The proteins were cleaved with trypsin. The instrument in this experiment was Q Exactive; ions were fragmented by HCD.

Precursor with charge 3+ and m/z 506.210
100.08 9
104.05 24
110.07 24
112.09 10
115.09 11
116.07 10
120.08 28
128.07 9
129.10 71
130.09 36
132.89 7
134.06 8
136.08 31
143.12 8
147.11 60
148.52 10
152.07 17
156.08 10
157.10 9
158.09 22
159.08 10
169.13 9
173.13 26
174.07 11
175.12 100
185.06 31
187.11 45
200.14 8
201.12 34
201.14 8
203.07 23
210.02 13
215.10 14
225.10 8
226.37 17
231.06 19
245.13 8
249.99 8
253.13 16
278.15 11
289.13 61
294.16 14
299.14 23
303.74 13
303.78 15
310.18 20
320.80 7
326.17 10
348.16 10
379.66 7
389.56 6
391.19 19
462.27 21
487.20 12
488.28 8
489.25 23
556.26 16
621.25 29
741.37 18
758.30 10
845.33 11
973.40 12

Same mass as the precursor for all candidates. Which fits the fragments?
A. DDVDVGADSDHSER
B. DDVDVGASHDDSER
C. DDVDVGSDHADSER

Choice B, DDVDVGASHDDSER. b and y ions with a match: 6 for A, 9 for B and 6 for C.

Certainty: confident
Matched peaks: 110.07 (imm. H); 112.09 (imm. R-17); 158.09 (y1-17); 175.12 (y1); 203.07 (a2); 231.06 (b2); 379.66 (y6(2+)); 391.19 (y3); 487.20 (y9(2+)); 621.25 (y5); 758.30 (y6); 845.33 (y7); 973.40 (y9)